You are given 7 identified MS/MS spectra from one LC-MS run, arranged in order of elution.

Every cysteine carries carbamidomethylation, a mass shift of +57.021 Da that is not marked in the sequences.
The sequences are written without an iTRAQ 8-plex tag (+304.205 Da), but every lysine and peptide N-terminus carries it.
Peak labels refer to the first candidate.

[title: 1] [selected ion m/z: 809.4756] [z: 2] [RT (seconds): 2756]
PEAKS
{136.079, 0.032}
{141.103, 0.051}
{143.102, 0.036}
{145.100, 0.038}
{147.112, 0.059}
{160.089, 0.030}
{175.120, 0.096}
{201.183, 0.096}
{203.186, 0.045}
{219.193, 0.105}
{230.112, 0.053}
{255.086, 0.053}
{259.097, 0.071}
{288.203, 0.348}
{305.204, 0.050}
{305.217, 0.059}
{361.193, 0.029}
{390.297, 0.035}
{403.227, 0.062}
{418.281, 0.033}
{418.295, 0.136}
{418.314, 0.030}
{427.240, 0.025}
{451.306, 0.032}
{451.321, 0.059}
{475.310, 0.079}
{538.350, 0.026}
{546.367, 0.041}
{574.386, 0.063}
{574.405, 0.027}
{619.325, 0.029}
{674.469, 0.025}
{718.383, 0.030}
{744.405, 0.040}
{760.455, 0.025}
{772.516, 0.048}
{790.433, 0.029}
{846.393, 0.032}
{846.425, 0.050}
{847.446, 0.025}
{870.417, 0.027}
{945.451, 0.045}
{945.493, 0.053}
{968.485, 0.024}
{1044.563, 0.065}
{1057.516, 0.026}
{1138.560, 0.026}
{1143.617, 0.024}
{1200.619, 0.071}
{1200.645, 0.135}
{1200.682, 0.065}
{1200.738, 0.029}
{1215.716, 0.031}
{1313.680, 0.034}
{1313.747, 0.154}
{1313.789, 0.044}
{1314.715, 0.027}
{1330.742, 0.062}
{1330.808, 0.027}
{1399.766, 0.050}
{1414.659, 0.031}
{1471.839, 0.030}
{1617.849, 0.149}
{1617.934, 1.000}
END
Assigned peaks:
* 175.120 = y(1) +R
* 288.203 = y(2) +I
* 403.227 = y(3) +D
* 718.383 = y(6) +VTD
* 846.425 = y(8) +GA
* 945.493 = y(9) +V
* 1044.563 = y(10) +V
* 1143.617 = y(11) +V
* 1200.645 = y(12) +G
* 418.295 = b(1) +I
* 475.310 = b(2) +G
* 574.386 = b(3) +V
* 772.516 = b(5) +VV
* 1215.716 = b(10)
* 1330.742 = b(11) +D
* 390.297 = a(1)
* 1617.934 = parent
Possible identities:
- IGVVVGAVTDDIR (near certain)

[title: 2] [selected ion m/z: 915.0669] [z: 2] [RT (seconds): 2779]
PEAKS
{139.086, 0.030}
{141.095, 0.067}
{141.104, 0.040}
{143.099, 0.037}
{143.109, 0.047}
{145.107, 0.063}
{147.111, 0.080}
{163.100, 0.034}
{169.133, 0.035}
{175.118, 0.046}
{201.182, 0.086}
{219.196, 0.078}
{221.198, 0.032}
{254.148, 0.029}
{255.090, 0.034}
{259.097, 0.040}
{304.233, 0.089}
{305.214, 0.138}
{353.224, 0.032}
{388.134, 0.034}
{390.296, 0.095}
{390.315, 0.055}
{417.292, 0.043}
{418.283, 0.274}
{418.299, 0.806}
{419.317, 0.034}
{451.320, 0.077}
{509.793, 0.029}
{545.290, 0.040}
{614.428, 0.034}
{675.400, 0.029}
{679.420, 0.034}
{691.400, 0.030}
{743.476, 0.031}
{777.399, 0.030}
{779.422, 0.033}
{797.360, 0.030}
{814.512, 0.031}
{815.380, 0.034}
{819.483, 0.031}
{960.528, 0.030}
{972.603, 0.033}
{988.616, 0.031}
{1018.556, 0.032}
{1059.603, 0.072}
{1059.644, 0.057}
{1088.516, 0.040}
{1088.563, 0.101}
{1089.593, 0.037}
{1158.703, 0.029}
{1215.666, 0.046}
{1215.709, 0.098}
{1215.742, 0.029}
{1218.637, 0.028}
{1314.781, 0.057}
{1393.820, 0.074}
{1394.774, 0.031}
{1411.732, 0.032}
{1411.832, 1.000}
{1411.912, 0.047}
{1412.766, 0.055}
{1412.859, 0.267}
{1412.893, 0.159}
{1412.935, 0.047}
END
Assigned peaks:
* 175.118 = y(1) +R
* 743.476 = y(7)
* 814.512 = y(8) +A
* 972.603 = y(10) +GT
* 1059.603 = y(11) +S
* 1158.703 = y(12) +V
* 1215.709 = y(13) +G
* 1314.781 = y(14) +V
* 1411.832 = y(15) +P
* 418.299 = b(1) +I
* 614.428 = b(3) +PV
* 1393.820 = y(15)-18
* 1394.774 = y(15)-17
* 390.296 = a(1)
* 305.214 = whole tag
Possible identities:
- IPVGVSGTALAASLLR (near certain)

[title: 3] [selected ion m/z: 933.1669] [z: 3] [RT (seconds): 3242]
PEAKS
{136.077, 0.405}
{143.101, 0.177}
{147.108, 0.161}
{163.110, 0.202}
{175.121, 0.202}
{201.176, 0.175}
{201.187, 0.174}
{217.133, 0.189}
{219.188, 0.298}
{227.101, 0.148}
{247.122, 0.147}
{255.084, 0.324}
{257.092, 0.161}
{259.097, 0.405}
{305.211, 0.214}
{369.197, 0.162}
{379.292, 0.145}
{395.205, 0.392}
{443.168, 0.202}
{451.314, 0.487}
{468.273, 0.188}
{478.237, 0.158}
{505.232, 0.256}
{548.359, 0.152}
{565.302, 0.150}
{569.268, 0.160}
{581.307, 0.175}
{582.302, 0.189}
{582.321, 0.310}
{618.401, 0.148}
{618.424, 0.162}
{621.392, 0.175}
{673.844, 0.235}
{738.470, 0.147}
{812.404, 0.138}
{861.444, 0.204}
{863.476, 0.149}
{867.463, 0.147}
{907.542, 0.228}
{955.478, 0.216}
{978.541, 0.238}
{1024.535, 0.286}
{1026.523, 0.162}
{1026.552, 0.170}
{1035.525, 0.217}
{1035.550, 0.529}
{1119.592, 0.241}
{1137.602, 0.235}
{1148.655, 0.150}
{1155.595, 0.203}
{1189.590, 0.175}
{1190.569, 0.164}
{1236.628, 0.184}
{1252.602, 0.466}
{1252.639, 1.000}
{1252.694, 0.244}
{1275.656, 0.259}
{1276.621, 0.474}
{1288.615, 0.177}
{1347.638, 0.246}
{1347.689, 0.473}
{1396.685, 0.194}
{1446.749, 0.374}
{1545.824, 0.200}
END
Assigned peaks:
* 175.121 = y(1) +R
* 861.444 = y(7)
* 1155.595 = y(9) +FF
* 1252.639 = y(10) +P
* 618.424 = b(3) +SLI
* 581.307 = b(8)^2
* 1347.689 = b(10) +DA
* 1446.749 = b(11) +V
* 1545.824 = b(12) +V
* 1137.602 = y(9)-18
* 305.211 = whole tag
Possible identities:
- SLIFSGDHDAVVPFFSTQAWIR (very likely)

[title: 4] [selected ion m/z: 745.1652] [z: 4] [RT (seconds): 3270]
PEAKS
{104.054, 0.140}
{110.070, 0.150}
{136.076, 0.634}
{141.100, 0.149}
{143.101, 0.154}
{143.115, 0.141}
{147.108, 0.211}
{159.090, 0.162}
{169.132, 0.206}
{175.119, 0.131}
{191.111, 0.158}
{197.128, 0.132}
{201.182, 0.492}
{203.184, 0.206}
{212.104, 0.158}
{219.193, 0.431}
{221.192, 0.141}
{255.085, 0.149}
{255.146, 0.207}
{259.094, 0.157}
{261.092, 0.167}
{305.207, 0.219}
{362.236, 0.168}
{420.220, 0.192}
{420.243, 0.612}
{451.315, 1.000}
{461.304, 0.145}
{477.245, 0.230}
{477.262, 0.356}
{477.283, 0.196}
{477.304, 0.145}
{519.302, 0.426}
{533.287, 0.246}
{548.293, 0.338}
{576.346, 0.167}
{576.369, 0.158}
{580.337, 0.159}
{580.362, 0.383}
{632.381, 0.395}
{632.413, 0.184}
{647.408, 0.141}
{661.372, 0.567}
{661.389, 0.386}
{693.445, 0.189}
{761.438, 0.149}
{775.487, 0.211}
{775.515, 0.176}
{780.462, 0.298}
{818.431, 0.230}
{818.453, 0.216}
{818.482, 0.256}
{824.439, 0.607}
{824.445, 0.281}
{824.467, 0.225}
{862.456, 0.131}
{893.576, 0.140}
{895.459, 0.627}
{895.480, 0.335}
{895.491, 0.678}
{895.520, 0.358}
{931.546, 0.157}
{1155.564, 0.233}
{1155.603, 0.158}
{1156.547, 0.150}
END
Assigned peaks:
* 451.315 = y(1) +K
* 775.487 = y(4) +PNL
* 420.243 = b(1) +D
* 519.302 = b(2) +V
* 632.381 = b(3) +L
* 761.438 = b(4) +E
* 818.453 = b(5) +G
* 931.546 = b(6) +I
Possible identities:
- DVLEGIQDVEGVSFPVLTPNLK (very likely)
Likely co-fragmented peptide: GDALYAMELALSLEK (3+), giving b(2) 477.262, b(3) 548.293, y(3) 693.445, b(5) 824.439, b(6) 895.480, b(8) 1155.564

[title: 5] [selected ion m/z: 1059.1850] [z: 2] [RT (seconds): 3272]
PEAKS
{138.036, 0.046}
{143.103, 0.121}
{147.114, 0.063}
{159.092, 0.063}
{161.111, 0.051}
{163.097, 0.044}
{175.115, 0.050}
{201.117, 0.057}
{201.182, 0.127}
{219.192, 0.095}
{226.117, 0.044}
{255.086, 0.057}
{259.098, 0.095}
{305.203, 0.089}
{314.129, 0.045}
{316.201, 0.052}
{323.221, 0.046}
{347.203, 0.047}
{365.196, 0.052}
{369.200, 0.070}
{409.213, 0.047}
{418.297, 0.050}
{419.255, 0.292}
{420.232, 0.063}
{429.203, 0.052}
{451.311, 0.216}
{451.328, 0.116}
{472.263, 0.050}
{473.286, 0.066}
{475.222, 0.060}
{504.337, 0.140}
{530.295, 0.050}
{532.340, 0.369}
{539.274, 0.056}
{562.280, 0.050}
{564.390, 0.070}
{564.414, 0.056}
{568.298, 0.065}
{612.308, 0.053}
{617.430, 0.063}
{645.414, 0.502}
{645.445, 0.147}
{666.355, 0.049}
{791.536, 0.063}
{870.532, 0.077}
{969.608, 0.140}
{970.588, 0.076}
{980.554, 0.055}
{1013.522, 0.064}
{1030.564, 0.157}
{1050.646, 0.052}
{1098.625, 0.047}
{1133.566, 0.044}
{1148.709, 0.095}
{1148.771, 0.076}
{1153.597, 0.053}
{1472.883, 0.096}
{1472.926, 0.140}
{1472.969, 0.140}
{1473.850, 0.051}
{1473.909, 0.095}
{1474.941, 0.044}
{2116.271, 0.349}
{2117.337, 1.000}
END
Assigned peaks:
* 451.311 = y(1) +K
* 791.536 = y(4) +NIL
* 1472.926 = y(10)
* 419.255 = b(1) +N
* 532.340 = b(2) +I
* 645.414 = b(3) +I
* 870.532 = b(5) +PQ
* 969.608 = b(6) +V
* 504.337 = a(2)
* 617.430 = a(3)
* 1050.646 = parent-17^2
* 2117.337 = parent
Possible identities:
- NIIPQVPLFNILK (near certain)

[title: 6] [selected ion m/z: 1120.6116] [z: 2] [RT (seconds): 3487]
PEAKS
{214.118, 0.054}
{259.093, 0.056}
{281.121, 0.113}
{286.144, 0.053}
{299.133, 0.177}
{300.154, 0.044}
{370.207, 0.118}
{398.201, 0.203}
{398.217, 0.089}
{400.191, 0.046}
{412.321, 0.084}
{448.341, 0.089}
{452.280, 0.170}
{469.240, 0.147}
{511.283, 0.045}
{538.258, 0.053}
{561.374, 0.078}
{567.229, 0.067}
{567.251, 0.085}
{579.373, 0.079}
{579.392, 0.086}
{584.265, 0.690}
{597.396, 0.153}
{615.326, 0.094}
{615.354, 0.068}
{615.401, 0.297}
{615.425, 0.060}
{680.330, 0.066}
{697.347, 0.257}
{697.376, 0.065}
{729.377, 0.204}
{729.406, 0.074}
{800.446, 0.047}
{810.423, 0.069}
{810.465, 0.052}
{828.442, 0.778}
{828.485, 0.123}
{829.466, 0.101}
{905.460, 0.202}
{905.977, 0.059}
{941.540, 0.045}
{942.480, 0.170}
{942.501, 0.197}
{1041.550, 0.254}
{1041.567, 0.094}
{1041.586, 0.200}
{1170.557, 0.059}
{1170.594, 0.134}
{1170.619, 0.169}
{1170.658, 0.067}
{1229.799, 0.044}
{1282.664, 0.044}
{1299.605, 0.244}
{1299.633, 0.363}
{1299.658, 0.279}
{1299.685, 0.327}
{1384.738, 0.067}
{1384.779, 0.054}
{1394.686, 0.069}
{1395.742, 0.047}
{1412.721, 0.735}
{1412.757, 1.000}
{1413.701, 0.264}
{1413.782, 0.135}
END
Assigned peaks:
* 941.540 = y(9)
* 452.280 = b(1) +F
* 615.354 = b(2) +Y
* 729.377 = b(3) +N
* 828.442 = b(4) +V
* 942.501 = b(5) +N
* 1041.567 = b(6) +V
* 1170.619 = b(7) +E
* 1299.658 = b(8) +E
* 1412.721 = b(9) +L
* 810.423 = y(8)-18
* 1384.738 = a(9)
* 299.133 = internal PSN
* 300.154 = internal ADL
* 398.201 = internal PSNV
* 469.240 = internal PSNVA
* 584.265 = internal PSNVAD
Possible identities:
- FYNVNVEELPSNVADLL (near certain)

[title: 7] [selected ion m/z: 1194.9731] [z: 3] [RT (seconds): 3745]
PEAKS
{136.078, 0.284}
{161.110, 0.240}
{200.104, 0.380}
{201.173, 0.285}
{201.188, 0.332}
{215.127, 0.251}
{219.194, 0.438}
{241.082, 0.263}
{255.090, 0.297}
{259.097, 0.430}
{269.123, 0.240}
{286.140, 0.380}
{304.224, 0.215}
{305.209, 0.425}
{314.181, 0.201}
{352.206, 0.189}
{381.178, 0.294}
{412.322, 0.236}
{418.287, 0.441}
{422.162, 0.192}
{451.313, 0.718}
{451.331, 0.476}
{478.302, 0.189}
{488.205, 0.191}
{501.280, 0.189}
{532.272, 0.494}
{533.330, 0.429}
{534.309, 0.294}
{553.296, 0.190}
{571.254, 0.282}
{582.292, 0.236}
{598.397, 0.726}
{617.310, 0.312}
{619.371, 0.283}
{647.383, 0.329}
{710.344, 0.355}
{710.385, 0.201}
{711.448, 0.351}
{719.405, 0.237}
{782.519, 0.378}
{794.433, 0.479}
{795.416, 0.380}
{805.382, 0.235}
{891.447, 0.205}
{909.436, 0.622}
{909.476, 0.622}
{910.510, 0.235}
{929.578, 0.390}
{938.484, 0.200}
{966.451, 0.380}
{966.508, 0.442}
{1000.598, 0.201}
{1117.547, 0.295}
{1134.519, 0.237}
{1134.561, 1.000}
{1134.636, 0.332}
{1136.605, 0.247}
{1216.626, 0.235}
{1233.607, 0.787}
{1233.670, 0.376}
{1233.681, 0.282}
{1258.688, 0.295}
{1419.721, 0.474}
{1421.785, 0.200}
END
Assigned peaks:
* 451.313 = y(1) +K
* 598.397 = y(2) +F
* 782.519 = y(4) +AI
* 929.578 = y(5) +F
* 1000.598 = y(6) +A
* 1258.688 = y(8) +EE
* 1421.785 = y(9) +Y
* 533.330 = b(2) +LD
* 647.383 = b(3) +N
* 794.433 = b(4) +F
* 909.476 = b(5) +D
* 966.508 = b(6) +G
* 1134.561 = b(8) +PA
* 1233.670 = b(9) +V
* 1419.721 = b(11) +GE
* 891.447 = b(5)-18
* 1117.547 = b(8)-17
* 1216.626 = b(9)-17
* 619.371 = a(3)
* 286.140 = internal VGE
* 422.162 = internal YEE
* 136.078 = immonium Y
Possible identities:
- LDNFDGPAVGEMAVEAQLYEEAFAIFK (very likely)

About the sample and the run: Species of origin: Arachis hypogaea. Sample details: run type: fraction series; material: shell; extract: high-pH reversed-phase peptide fraction; itraq channels: mixed treatment conditions. Proteins were digested with trypsin. The instrument used was TripleTOF 5600.